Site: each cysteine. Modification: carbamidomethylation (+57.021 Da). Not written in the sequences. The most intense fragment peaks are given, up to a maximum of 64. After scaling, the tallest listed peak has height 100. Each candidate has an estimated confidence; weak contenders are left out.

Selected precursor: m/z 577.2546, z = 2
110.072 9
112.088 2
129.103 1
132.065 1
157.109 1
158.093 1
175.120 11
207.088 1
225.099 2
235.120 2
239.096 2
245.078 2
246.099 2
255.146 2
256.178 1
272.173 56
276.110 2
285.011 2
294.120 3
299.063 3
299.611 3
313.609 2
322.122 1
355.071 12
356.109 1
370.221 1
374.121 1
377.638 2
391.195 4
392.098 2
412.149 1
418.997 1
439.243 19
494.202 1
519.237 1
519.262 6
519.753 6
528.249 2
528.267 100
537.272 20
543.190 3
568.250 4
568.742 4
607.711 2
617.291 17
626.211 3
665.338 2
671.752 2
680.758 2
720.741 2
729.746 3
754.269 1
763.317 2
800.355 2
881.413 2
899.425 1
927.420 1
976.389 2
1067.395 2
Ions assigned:
m/z 175.120: y(1)
m/z 391.195: y(3)
m/z 617.291: y(5)
m/z 256.178: b(2)
m/z 370.221: b(3)
m/z 763.317: b(6)
m/z 157.109: y(1)-H2O
m/z 158.093: y(1)-NH3
m/z 800.355: y(7)-H3PO4
m/z 899.425: y(8)-H3PO4
m/z 439.243: b(4)-H3PO4
m/z 665.338: b(6)-H3PO4
m/z 881.413: b(8)-H3PO4
m/z 528.267: precursor-H3PO4++
m/z 568.250: precursor-H2O++
m/z 568.742: precursor-NH3++
m/z 112.088: imm. R-NH3
Best match: RVNS[Phospho]PESER, probability 0.99
Modifications: phosphorylation on S4; Formula: C42H73N16O20P; Theoretical neutral mass: 1152.4925 Da; Error: +1.9 ppm; Matched intensity: 50%; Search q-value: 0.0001; Source protein: Tau-tubulin kinase 1 (TTBK1, Q5TCY1); Neutral mass: 1152.495 Da

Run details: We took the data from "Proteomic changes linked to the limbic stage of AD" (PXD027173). Source species: Homo sapiens. The sample: material: brain tissue, perirhinal cortex; clinical group: Alzheimer's disease (Braak stage III-IV); extract: Fe(III)-IMAC phosphopeptide enrichment. Protease used: trypsin. These are HCD spectra acquired on Q Exactive HF.